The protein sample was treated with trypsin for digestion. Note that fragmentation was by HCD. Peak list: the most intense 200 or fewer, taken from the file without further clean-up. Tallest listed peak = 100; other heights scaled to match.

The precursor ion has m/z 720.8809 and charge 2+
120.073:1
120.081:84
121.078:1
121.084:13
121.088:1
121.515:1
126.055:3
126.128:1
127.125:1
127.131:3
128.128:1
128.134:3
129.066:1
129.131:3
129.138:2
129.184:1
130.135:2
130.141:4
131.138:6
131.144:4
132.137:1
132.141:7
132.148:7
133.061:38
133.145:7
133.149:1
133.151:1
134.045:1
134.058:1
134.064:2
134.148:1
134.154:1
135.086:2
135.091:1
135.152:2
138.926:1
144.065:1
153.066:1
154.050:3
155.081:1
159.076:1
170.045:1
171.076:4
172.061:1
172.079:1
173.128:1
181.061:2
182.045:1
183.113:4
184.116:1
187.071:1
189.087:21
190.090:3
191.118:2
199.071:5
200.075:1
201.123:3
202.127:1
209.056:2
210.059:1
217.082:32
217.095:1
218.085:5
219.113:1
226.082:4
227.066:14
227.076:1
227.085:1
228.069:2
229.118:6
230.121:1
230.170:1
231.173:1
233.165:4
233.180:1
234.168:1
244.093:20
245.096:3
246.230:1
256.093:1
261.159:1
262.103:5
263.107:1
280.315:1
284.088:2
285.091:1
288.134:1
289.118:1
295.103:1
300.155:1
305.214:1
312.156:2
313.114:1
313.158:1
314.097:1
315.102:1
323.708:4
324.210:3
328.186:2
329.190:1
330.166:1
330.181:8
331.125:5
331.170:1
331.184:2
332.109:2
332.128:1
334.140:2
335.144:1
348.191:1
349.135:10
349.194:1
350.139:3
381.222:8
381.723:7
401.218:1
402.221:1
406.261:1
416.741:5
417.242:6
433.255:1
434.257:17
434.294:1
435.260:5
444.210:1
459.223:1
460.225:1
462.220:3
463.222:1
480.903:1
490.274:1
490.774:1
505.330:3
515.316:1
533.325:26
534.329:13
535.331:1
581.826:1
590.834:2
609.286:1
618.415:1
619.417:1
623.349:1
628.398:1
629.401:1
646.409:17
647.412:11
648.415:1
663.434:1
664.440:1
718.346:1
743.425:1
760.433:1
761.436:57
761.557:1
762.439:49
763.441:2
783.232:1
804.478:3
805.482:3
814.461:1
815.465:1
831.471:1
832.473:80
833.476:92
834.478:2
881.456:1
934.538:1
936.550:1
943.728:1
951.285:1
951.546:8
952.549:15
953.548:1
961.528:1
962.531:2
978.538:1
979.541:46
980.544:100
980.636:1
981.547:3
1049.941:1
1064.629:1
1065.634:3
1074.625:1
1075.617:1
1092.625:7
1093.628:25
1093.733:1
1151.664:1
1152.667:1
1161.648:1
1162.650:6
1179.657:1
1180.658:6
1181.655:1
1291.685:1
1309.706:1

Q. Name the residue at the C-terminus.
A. It is asparagine (N).

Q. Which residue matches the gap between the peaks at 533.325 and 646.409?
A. The difference is 113.084, which corresponds to leucine or isoleucine (L/I), residue mass 113.084.

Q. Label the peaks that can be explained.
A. y2 +EN (262.103), y3 +S (349.135), y4 +I (462.220), y5 +F (609.286), b1 +(+304.21)-E (434.257), b2 +V (533.325), b3 +I (646.409), b4 +D (761.436), b5 +A (832.473), b6 +F (979.541), b7 +I (1092.625), b8 +S (1179.657), y2-H2O (244.093), y3-H2O (331.125), y3-NH3 (332.109), y4-H2O (444.210), b2-H2O (515.316), b3-H2O (628.398), b4-H2O (743.425), b5-H2O (814.461), b6-H2O (961.528), b7-H2O (1074.625), b8-H2O (1161.648), a1 (406.261), a2 (505.330), a3 (618.415), a5 (804.478), a6 (951.546), a7 (1064.629), a8 (1151.664), DA-CO internal (159.076), IS-CO internal (173.128), IS-H2O internal (183.113), DA internal (187.071), SE-CO internal (189.087), AF-CO internal (191.118), SE-H2O internal (199.071), IS internal (201.123), SE internal (217.082), AF internal (219.113), ID internal (229.118), FI-CO internal (233.165), FI internal (261.159), IDA internal (300.155), ISE-H2O internal (312.156), VID internal (328.186), ISE internal (330.166), FIS-H2O internal (330.181), DAF internal (334.140), FIS internal (348.191), immonium F (120.081), tag ion (305.214), tag reporter (126.128), tag reporter (127.125), tag reporter (127.131), tag reporter (128.128), tag reporter (128.134), tag reporter (129.131), tag reporter (129.138), tag reporter (130.135), tag reporter (130.141), tag reporter (131.138), tag reporter (131.144), tag reporter (132.137), tag reporter (132.141), tag reporter (132.148), tag reporter (133.145), tag reporter (133.149), tag reporter (133.151), tag reporter (134.148), tag reporter (134.154), tag reporter (135.152), immonium F isotope (121.084), IS-H2O internal isotope (184.116), SE-CO internal isotope (190.090), SE-H2O internal isotope (200.075), IS internal isotope (202.127), SE internal isotope (218.085), ID internal isotope (230.121), FI-CO internal isotope (234.168), y2-H2O isotope (245.096), y2 isotope (263.107), ISE-H2O internal isotope (313.158), VID internal isotope (329.190), ISE internal isotope (331.170), FIS-H2O internal isotope (331.184), DAF internal isotope (335.144), y3 isotope (350.139), b1 isotope (435.260), y4 isotope (463.222), b2 isotope (534.329), b2 2nd isotope (535.331), b3-H2O isotope (629.401), b3 isotope (647.412), b3 2nd isotope (648.415), b4 isotope (762.439), b4 2nd isotope (763.441), a5 isotope (805.482), b5-H2O isotope (815.465), a8 isotope (1152.667)

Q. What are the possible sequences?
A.
1. (+304.21)-EVIDAFISEN	0.99

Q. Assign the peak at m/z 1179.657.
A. m/z 1179.657 is due to b8, that is, the first 8 residues (EVIDAFIS), charge 1+.

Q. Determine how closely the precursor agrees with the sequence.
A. Computed m/z 720.8807, giving +0.3 ppm error.